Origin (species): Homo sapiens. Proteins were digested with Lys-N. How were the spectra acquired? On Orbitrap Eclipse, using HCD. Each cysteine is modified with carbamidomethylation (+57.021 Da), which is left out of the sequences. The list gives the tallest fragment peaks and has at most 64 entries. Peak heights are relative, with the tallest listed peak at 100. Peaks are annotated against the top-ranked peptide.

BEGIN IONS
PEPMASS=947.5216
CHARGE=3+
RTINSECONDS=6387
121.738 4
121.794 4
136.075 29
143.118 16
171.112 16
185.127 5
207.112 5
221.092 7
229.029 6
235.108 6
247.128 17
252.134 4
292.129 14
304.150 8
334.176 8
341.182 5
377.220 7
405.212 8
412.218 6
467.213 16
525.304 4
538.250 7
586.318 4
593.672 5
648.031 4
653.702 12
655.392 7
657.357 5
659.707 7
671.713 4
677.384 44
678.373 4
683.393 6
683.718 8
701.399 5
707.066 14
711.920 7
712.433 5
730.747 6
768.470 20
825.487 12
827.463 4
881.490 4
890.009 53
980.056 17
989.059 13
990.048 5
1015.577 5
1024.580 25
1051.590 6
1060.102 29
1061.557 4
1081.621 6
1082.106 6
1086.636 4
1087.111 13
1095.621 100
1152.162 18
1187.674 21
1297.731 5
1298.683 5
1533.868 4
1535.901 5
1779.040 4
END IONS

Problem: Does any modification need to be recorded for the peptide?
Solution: Modifications to report: none.

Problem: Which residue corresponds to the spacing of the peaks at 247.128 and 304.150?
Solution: The two peaks differ by 57.022; this matches glycine (G), residue mass 57.021.

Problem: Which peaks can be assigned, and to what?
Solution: 247.128 = y2 +LD, 304.150 = y3 +G, 467.213 = y4 +Y, 538.250 = y5 +A, 586.318 = b6, 657.357 = b7 +A, 827.463 = b9 +GL, 655.392 = b13²⁺, 711.920 = b14²⁺ +I, 768.470 = b15²⁺ +I, 825.487 = b16²⁺ +N, 890.009 = b17²⁺ +E, 989.059 = b19²⁺ +PT, 1024.580 = b20²⁺ +A, 1060.102 = b21²⁺ +A, 1095.621 = b22²⁺ +A, 1152.162 = b23²⁺ +I, 1187.674 = b24²⁺ +A, 1297.731 = b26²⁺ +YG, 881.490 = b17-NH3²⁺, 980.056 = b19-H2O²⁺, 1015.577 = b20-H2O²⁺, 1051.590 = b21-NH3²⁺, 1087.111 = b22-NH3²⁺, 143.118 = int GL-CO, 171.112 = int GL, 185.127 = int IA, 207.112 = int AY-CO, 221.092 = int YG, 235.108 = int AY, 292.129 = int AYG, 334.176 = int YGL, 341.182 = int PTAA, 405.212 = int IAYG, 412.218 = int PTAAA, 525.304 = int PTAAAI, 136.075 = imm Y

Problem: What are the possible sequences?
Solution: KDAGTIAGLNVLRIINEPTAAAIAYGLD
Confidence: 99%

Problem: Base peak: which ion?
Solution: That's b22²⁺ at m/z 1095.621, in other words the first 22 residues (KDAGTIAGLNVLRIINEPTAAA), charge 2+.

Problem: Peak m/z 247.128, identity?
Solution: What appears at m/z 247.128 is y2, namely the last 2 residues (LD), charge 1+.

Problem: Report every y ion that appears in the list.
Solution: y2, y3, y4 and y5.